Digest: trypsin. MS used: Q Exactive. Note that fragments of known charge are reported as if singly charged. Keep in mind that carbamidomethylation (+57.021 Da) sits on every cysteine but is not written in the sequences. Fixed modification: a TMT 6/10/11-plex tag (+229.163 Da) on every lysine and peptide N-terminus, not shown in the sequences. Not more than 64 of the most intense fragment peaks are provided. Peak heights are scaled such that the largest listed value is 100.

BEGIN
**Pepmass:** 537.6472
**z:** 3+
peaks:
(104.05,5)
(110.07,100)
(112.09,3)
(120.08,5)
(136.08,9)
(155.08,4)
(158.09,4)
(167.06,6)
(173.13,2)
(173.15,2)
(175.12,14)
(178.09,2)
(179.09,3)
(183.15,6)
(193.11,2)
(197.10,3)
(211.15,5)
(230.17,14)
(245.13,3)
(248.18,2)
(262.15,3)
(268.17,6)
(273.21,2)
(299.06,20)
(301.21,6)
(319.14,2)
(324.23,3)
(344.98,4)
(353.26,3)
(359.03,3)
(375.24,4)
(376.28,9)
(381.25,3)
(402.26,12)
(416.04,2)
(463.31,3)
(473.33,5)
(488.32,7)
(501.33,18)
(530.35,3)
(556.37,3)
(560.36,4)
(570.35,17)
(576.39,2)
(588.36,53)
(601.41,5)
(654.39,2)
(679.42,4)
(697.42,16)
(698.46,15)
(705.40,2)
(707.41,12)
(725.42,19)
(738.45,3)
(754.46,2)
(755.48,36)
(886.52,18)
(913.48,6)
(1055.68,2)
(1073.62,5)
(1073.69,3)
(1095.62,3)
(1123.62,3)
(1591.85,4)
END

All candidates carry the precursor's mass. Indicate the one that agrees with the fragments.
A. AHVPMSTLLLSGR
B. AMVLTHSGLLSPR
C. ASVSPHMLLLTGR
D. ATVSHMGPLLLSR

The answer is D.

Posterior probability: 0.99
Ion assignments: 175.12 is y1+; 262.15 is y2+; 375.24 is y3+; 488.32 is y4+; 601.41 is y5+; 698.46 is y6+; 755.48 is y7+; 886.52 is y8+; 301.21 is b1+; 402.26 is b2+; 501.33 is b3+; 588.36 is b4+; 725.42 is b5+; 913.48 is b7+; 1123.62 is b9+; 158.09 is y1-NH3+; 245.13 is y2-NH3+; 738.45 is y7-NH3+; 570.35 is b4-H2O+; 707.41 is b5-H2O+; 273.21 is a1+; 473.33 is a3+; 560.36 is a4+; 697.42 is a5+; 1095.62 is a9+; 155.08 is int GP; 183.15 is int PL-CO; 211.15 is int PL; 268.17 is int GPL; 324.23 is int PLL; 381.25 is int GPLL; 104.05 is immonium M; 110.07 is immonium H; 112.09 is immonium R-NH3; 230.17 is intact tag